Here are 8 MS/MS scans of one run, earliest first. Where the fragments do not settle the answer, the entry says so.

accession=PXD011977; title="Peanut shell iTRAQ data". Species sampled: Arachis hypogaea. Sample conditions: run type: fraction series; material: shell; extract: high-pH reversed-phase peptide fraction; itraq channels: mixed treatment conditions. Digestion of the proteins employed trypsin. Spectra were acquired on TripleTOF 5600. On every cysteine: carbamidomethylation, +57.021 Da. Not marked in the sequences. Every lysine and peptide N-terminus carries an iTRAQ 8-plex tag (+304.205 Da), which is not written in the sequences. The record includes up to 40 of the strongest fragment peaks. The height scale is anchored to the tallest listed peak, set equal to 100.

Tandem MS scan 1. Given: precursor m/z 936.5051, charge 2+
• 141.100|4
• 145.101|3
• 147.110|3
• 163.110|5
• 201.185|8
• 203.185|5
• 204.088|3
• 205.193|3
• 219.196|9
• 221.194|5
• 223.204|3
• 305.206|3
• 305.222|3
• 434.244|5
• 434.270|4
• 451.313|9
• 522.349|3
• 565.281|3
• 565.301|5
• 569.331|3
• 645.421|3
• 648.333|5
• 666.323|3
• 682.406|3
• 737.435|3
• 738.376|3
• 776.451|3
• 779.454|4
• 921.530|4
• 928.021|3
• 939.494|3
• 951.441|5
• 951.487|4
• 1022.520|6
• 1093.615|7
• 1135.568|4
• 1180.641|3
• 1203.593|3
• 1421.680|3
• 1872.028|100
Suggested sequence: EMTLGDALSQAK (confidence 0.99)
Annotation:
305.21  intact tag
434.24  b1
434.27  y1-NH3
451.31  y1
522.35  y2
565.30  b2
648.33  b3-H2O
666.32  b3
737.44  y4
779.45  b4
921.53  y6
928.02  prec-NH3++
951.49  b6
1022.52  b7
1093.62  y8
1135.57  b8
1421.68  b11
1872.03  prec

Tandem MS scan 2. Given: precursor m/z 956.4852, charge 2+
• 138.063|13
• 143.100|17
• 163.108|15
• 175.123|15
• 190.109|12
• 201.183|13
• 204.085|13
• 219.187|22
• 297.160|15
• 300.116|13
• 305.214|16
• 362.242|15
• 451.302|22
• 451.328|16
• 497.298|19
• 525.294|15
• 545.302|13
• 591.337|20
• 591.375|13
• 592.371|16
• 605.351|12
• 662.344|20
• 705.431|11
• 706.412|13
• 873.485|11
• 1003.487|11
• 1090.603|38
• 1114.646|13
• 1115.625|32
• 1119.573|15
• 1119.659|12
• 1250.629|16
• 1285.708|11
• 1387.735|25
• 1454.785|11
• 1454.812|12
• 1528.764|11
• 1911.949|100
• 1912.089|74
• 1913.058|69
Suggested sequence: GYHMVSGAVDVGLFR (confidence 0.99)
Annotation:
175.12  y1
305.21  intact tag
362.24  b1
497.30  a2
525.29  b2
545.30  b8-H2O++
591.38  y5
662.34  b3
706.41  y6
1003.49  y10-NH3
1119.57  y11
1250.63  y12
1387.74  y13

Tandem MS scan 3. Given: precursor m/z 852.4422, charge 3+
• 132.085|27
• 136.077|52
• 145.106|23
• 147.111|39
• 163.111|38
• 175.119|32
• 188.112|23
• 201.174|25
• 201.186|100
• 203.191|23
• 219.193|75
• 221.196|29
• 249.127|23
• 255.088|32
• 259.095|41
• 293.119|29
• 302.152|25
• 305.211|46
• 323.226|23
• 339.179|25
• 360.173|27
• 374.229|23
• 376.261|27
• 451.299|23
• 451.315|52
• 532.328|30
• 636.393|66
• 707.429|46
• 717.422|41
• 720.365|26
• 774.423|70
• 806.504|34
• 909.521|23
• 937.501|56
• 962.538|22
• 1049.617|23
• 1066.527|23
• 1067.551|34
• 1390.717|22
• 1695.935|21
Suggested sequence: IGGVSFPLNGSNGSSASMRTRR (confidence 0.60)
Annotation:
175.12  y1
305.21  intact tag
532.33  b3
962.54  b7
Likely also present: AVGNAGYEVGADVSGVVAGGAK/3 at m/z 852.78, with y1 451.32, y4 636.39, y5 707.43, b5 717.42, y6 806.50, b7 937.50, y9 1049.62

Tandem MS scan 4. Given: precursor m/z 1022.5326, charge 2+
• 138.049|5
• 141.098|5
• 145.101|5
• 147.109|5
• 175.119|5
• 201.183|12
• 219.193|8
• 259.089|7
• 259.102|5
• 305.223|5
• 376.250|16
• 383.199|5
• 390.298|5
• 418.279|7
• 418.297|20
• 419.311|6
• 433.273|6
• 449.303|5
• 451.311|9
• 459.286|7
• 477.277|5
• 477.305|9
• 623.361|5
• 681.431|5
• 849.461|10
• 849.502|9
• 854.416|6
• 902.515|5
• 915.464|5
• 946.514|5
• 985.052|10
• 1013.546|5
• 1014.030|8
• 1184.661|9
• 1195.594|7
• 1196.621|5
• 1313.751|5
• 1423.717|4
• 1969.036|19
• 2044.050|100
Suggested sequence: ATPFQPYSEVFGLQR (confidence 0.90)
Annotation:
175.12  y1
376.25  b1
449.30  a2
459.29  b2-H2O
477.31  b2
849.46  b5
946.51  b6
1013.55  prec-H2O++
1014.03  prec-NH3++
1195.59  y10
1196.62  b8
2044.05  prec

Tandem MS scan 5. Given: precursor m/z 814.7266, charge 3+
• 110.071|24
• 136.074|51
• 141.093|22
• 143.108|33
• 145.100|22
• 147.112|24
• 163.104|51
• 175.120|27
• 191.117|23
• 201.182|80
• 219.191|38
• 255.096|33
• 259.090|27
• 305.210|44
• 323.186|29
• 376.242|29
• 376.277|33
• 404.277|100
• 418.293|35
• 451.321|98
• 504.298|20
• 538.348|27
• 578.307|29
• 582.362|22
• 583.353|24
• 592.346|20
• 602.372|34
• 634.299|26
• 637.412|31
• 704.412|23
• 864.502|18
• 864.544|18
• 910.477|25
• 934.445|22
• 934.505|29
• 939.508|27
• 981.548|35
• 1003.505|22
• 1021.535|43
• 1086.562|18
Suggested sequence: AQSIDDSYTAFLEDMK (confidence 0.99)
Annotation:
136.07  immonium Y
305.21  intact tag
376.24  b1
451.32  y1
504.30  b2
582.36  y2
704.41  b4
934.51  b6
939.51  y5
1003.51  b7-H2O
1021.54  b7
1086.56  y6

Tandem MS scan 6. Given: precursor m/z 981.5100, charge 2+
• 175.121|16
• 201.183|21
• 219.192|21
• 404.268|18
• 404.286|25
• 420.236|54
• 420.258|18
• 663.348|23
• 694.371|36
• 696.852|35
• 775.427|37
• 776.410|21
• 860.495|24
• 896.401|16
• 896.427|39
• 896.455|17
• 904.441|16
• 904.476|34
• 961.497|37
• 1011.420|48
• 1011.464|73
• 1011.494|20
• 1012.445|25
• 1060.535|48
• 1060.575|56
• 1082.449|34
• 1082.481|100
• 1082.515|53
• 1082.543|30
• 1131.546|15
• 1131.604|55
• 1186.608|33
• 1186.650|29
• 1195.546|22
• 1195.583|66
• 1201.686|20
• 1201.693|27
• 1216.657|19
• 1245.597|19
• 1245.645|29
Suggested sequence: DWGIPNDLFGTLPGR (confidence 0.90)
Annotation:
175.12  y1
420.24  b1
663.35  b3
776.41  b4
860.50  y8
1186.61  y11

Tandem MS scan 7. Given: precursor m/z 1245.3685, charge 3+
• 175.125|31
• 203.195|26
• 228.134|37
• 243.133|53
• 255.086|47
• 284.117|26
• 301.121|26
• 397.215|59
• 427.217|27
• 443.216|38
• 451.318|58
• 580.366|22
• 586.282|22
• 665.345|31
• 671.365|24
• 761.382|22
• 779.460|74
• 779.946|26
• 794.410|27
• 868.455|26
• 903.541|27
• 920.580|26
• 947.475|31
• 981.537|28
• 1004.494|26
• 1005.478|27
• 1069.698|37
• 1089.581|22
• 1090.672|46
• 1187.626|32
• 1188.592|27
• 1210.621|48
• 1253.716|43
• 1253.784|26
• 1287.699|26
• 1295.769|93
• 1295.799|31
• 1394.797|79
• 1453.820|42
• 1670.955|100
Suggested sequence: GVLRPLEPEVYIPALDTIEAYGINLIEK (confidence 0.90)
Annotation:
228.13  int IN
243.13  int LE
397.22  int PALD
451.32  y1
580.37  y2
665.35  int PLEPEV
779.46  b11++
903.54  y5-NH3
920.58  y5
1069.70  b7
1090.67  y7
1253.72  y8
1295.77  b9
1394.80  b10
1453.82  y10
1670.96  b12

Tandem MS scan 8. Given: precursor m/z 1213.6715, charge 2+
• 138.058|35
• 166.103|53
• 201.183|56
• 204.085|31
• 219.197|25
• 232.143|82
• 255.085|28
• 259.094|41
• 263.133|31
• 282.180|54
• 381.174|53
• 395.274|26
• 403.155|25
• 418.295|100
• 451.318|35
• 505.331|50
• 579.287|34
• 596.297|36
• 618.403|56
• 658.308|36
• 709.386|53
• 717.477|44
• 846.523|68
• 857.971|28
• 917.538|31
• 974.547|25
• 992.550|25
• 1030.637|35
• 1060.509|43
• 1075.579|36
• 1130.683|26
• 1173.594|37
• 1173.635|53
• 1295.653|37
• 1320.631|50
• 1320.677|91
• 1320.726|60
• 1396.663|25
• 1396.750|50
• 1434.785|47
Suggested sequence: ISLVEALTGYTAQLTTLDGR (confidence 0.99)
Annotation:
232.14  y2
418.30  b1
505.33  b2
618.40  b3
717.48  b4
846.52  b5
917.54  b6
974.55  y9
1030.64  b7
1075.58  y10
1295.65  y12
1396.75  y13
1434.79  b11-H2O